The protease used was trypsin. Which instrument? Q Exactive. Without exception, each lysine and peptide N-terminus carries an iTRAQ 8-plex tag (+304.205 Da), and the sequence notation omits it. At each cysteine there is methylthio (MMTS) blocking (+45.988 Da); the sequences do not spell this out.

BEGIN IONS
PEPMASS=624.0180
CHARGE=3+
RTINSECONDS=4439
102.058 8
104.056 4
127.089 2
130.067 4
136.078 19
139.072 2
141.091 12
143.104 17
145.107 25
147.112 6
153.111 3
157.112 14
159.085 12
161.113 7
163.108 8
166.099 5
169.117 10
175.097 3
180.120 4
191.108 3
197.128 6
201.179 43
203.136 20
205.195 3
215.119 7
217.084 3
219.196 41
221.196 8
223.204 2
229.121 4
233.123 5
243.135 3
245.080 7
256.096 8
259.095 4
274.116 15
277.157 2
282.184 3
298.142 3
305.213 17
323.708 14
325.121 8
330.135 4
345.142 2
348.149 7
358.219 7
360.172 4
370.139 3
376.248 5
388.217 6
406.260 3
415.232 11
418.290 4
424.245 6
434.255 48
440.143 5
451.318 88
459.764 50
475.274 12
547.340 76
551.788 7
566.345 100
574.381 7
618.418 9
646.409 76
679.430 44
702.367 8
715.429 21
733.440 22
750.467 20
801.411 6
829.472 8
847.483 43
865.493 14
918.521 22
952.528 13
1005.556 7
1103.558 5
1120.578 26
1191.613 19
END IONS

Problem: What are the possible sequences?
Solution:
  ELVSNASDALDK (confidence 99%)

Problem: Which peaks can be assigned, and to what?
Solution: y1 = 451.318, y2 = 566.345, y3 = 679.430, y4 = 750.467, y5 = 865.493, y6 = 952.528, b1 = 434.255, b2 = 547.340, b3 = 646.409, b4 = 733.440, b5 = 847.483, b6 = 918.521, b7 = 1005.556, b8 = 1120.578, b9 = 1191.613, y5-H2O++ = 424.245, b4-H2O = 715.429, b5-H2O = 829.472, b8-NH3 = 1103.558, a1 = 406.260, a3 = 618.418, ASDA internal = 345.142, intact tag = 305.213

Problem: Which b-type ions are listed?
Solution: b1, b2, b3, b4, b5, b6, b7, b8 and b9.